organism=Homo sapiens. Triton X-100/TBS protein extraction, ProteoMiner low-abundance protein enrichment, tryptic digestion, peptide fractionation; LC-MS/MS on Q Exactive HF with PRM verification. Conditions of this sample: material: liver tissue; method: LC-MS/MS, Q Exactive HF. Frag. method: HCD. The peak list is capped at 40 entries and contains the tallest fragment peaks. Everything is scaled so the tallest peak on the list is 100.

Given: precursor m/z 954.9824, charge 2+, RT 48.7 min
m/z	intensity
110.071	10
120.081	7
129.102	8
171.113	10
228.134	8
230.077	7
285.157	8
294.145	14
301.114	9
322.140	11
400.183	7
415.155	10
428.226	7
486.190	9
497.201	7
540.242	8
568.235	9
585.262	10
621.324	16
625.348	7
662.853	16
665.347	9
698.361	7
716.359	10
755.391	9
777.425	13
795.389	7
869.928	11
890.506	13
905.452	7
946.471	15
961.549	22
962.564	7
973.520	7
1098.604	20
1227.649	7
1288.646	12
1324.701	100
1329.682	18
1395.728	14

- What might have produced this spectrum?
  {"VANDNAPEHALRPGFLST": "99%"}

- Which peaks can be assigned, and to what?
  y6: 621.324
y7: 777.425
y8: 890.506
y9: 961.549
y10: 1098.604
y11: 1227.649
y12: 1324.701
y12^2+: 662.853
y13: 1395.728
y14^2+: 755.391
y16^2+: 869.928
y17^2+: 905.452
b2: 171.113
b3: 285.157
b4: 400.183
b6: 585.262
b12: 1288.646
b15^2+: 795.389
b5-NH3: 497.201
b6-NH3: 568.235
prec-NH3^2+: 946.471
int ND: 230.077
int AND: 301.114
int ANDN: 415.155
immonium H: 110.071
immonium F: 120.081

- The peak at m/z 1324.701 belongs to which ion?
  Ion y12 is the peak at m/z 1324.701: the last 12 residues (PEHALRPGFLST), charge 1+.

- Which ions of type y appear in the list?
  y6, y7, y8, y9, y10, y11, y12, y13, y14, y16 and y17.

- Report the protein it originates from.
  Ragulator complex protein LAMTOR3 (LAMTOR3, Q9UHA4), residues 35 to 52.